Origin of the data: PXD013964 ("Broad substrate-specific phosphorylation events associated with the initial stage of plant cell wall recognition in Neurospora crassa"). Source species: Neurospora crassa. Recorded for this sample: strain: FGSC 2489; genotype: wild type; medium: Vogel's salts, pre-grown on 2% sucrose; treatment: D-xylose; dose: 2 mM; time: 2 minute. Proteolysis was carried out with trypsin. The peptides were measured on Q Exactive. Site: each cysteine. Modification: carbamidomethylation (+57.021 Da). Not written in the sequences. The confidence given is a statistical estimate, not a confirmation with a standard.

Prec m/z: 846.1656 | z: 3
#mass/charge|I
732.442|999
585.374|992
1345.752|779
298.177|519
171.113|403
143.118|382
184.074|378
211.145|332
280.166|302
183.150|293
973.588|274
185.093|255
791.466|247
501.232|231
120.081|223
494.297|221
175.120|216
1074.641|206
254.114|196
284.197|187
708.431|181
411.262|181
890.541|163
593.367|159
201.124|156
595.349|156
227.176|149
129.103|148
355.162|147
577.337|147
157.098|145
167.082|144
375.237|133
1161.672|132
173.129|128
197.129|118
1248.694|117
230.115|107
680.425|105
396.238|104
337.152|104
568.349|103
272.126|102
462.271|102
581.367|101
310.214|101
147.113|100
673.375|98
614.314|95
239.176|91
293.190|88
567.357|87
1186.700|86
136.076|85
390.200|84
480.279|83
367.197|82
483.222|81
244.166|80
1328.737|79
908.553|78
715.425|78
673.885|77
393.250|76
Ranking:
1. GILPLSPSLLTVPSSTQIFPLSLR - 99%
Monoisotopic mass: 2535.4676 Da; Bond coverage: 12 of 23; Protein match: Vacuolar protein sorting protein Vps66 (NCU04580, Q1K657); Residues: 194-217; Organism: Neurospora crassa
What each peak is: 120.081 is imm. F, 143.118 is a2, 157.098 is int(SP-CO), 167.082 is int(SP-H2O), 171.113 is b2, 173.129 is int(LS-CO), 175.120 is y1, 183.150 is int(LP-CO), 185.093 is int(SP), 197.129 is int(VP), 201.124 is int(LS), 211.145 is int(LP), 227.176 is int(IL), 230.115 is int(TQ), 254.114 is int(SPS-H2O), 272.126 is int(SPS), 280.166 is int(PLS-H2O), 284.197 is b3, 293.190 is y5++, 298.177 is int(PLS), 375.237 is y3, 411.262 is int(LPLS), 501.232 is int(PSSTQ), 567.357 is y5-H2O, 568.349 is y5-NH3, 581.367 is b6, 585.374 is y5, 595.349 is int(PLSPSL), 614.314 is int(PSSTQI), 673.375 is y12++, 715.425 is y6-NH3, 732.442 is y6, 973.588 is y8, 1074.641 is y9, 1161.672 is y10, 1248.694 is y11, 1328.737 is y12-NH3, 1345.752 is y12